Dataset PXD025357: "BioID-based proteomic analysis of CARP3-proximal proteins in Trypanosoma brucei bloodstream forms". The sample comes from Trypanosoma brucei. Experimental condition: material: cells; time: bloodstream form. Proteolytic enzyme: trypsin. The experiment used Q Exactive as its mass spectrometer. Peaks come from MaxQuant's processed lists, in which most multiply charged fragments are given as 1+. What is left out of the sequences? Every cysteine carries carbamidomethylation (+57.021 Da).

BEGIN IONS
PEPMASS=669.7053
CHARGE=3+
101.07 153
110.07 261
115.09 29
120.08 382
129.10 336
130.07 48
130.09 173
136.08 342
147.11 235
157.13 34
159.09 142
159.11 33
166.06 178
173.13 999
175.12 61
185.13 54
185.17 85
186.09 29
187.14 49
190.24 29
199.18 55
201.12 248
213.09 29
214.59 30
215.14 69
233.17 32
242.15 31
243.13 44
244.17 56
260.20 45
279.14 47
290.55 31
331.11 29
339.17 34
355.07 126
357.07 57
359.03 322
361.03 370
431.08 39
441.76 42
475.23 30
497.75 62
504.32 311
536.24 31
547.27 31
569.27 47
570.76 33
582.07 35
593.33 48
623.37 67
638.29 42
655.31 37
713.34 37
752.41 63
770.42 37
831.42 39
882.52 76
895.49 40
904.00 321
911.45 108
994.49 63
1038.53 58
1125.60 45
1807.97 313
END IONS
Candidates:
1) TVAERPDAATLLQHPFLK [0.90]
Modifications: none
Molecular formula: C91H147N25O26
Theoretical neutral mass: 2006.0949 Da
Error: -0.4 ppm
Backbone bonds with an ion: 6 of 17
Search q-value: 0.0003
Protein match: Protein kinase, putative (Tb10.61.1880, Q388C6)
Organism: Trypanosoma brucei
Precursor neutral mass: 2006.094 Da
Assignments: y1 147.11; y2 260.20; y4 504.32; y7 882.52; y7^2+ 441.76; y16^2+ 904.00; b2 201.12; b9 911.45; b11 1125.60; b14^2+ 752.41; y1-H2O 129.10; y1-NH3 130.09; y16-NH3^2+ 895.49; b10-H2O 994.49; b10-H2O^2+ 497.75; a2 173.13; a3 244.17; int. TL-CO 187.14; int. PD 213.09; int. TL 215.14; int. LQ 242.15; imm Q 101.07; imm H 110.07; imm F 120.08